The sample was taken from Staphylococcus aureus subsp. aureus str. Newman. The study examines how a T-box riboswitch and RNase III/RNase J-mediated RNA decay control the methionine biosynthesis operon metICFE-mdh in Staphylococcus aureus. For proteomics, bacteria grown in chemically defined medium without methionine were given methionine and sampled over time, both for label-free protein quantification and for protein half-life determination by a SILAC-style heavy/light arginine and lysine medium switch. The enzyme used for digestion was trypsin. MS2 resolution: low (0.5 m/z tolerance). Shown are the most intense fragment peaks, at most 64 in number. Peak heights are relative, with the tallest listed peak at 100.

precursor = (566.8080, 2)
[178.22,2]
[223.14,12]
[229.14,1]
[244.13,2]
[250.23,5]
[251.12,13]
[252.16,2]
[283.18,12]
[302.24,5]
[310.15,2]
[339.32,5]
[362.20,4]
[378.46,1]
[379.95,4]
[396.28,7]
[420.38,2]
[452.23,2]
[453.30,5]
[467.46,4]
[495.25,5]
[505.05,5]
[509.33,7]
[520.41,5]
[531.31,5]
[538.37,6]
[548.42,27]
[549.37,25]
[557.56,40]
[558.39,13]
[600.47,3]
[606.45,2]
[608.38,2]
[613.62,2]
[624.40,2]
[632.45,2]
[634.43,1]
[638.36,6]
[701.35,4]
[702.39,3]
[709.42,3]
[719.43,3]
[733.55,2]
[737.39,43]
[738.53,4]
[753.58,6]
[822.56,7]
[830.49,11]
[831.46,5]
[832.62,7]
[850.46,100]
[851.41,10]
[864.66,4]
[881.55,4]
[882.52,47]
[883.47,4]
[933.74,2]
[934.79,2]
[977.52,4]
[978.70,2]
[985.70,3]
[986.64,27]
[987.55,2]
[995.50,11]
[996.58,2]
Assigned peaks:
283.18 → y2 +K(+8.01)Q
396.28 → y3 +I
495.25 → y4 +V
624.40 → y5 +E
753.58 → y6 +E
882.52 → y7 +E
995.50 → y8 +I
251.12 → b2 +HI
509.33 → b4 +EE
638.36 → b5 +E
737.39 → b6 +V
850.46 → b7 +I
986.64 → b8 +K(+8.01)
606.45 → y5-18
977.52 → y8-18
362.20 → b3-18
719.43 → b6-18
223.14 → a2
709.42 → a6
557.56 → prec-18(2+)
738.53 → b6 M+1
851.41 → b7 M+1
883.47 → y7 M+1
987.55 → b8 M+1
996.58 → y8 M+1
Peptide call: HIEEEVIK(+8.01)Q (confidence 0.99)
Chemical formula: C43[13C]6H81N11[15N]2O17
Theoretical neutral mass: 1131.6015 Da
Precursor error: -0.1 ppm
Share of listed intensity explained: 66%
Protein match: Septation ring formation regulator EzrA (ezrA, A6QHQ1)
Location: 556-564
Precursor neutral mass: 1131.601 Da
Order not fixed by the main ion series: none